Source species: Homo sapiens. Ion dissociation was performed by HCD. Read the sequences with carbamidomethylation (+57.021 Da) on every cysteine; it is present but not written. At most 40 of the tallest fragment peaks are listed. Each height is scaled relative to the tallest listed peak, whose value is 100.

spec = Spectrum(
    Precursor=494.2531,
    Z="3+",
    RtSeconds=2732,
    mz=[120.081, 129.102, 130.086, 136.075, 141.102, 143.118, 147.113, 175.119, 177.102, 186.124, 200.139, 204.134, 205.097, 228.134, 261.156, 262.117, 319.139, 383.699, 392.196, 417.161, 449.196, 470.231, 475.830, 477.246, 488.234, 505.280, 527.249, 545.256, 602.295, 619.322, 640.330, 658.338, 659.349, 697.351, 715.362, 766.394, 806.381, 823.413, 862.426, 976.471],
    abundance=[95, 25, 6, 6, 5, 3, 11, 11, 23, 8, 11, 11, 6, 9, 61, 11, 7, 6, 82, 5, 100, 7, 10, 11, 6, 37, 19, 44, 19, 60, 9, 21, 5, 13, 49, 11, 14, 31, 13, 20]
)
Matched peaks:
147.113 → y_1 +K
204.134 → y_2 +G
261.156 → y_3 +G
392.196 → y_4 +M
505.280 → y_5 +I
619.322 → y_6 +N
766.394 → y_7 +F
383.699 → y_7^2+
823.413 → y_8 +G
488.234 → b_4
545.256 → b_5 +G
658.338 → b_6 +L
715.362 → b_7 +G
862.426 → b_8 +F
976.471 → b_9 +N
129.102 → y_1-H2O
130.086 → y_1-NH3
186.124 → y_2-H2O
602.295 → y_6-NH3
806.381 → y_8-NH3
527.249 → b_5-H2O
640.330 → b_6-H2O
697.351 → b_7-H2O
177.102 → int(GF-CO)
200.139 → int(NI-CO)
205.097 → int(GF)
228.134 → int(NI)
262.117 → int(FN)
319.139 → int(GFN)
417.161 → int(TEEG)
120.081 → F immonium
Plausible peptides:
1. KTEEGLGFNIMGGK - secure
PTMs: none
Calculated mass: 1479.7392 Da
Protein: Protein lin-7 homolog C (LIN7C, Q9NUP9)
Observed mass: 1479.737 Da
Order taken from the database: K1-E4